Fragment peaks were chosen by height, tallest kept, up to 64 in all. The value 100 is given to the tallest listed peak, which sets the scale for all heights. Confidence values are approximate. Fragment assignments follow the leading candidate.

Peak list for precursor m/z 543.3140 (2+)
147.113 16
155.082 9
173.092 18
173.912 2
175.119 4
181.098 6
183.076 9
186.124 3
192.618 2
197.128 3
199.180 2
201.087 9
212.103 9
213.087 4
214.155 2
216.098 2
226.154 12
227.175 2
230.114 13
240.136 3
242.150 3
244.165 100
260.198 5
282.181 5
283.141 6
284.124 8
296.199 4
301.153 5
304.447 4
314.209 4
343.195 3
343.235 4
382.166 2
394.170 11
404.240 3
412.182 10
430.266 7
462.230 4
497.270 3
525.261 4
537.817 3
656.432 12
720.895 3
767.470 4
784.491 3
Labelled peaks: 147.113 y1 +K, 244.165 y2 +P, 343.235 y3 +V, 430.266 y4 +S, 656.432 y6 +IL, 784.491 y7 +Q, 201.087 b2 +EA, 226.154 y2-H2O, 767.470 y7-NH3, 183.076 b2-H2O, 284.124 b3-H2O, 412.182 b4-H2O, 173.092 a2, 197.128 int. VP, 199.180 int. IL-CO, 212.103 int. TQ-H2O, 214.155 int. QI-CO, 227.175 int. IL, 230.114 int. TQ, 242.150 int. QI, 283.141 int. ATQ-H2O, 296.199 int. ILS-H2O, 301.153 int. ATQ, 314.209 int. ILS, 343.195 int. TQI
Best hit: EATQILSVPK
Posterior probability: 0.99
Also possible: none in contention
Chemical formula: C48H84N12O16
Calculated monoisotopic mass: 1084.6128 Da
Precursor mass error: +0.6 ppm
Share of listed intensity explained: 76%
Cleavages seen: 7 of 9
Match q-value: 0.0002
Organism: Homo sapiens

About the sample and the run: Sampled organism(s): Homo sapiens. Sample details: material: cells; extract: streptavidin pull-down of biotinylated proteins. Cleaved with trypsin. Mass spectrometer: Q Exactive HF. Fragment m/z values are singly charged equivalents where a charge could be assigned, and as recorded otherwise.